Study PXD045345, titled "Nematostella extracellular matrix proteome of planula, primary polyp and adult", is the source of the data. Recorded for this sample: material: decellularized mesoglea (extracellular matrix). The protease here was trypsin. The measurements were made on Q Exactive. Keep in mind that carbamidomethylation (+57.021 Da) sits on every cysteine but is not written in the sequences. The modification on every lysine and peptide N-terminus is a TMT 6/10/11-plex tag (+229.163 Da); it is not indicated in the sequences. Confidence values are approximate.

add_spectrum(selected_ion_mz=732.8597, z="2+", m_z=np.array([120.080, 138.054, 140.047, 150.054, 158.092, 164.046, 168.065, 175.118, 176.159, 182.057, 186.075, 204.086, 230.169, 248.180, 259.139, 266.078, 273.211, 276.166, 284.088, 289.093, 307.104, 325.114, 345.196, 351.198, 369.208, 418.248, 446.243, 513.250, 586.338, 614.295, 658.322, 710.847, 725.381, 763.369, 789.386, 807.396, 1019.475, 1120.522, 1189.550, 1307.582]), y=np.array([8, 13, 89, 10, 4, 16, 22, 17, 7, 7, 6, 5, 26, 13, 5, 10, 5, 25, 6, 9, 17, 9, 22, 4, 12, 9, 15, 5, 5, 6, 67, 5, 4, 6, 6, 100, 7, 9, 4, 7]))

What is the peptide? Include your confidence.
DTPDPTFGETR [0.99]

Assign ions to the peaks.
[(120.08, "immonium F"), (158.09, "y1-NH3+"), (175.12, "y1+"), (230.17, "cleaved tag"), (259.14, "y2-NH3+"), (276.17, "y2+"), (345.20, "b1+"), (418.25, "a2+"), (446.24, "b2+"), (658.32, "b4+"), (789.39, "y7-H2O+"), (807.40, "y7+"), (1019.48, "y9+"), (1120.52, "y10+"), (1189.55, "b9+")]

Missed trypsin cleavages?
No missed sites.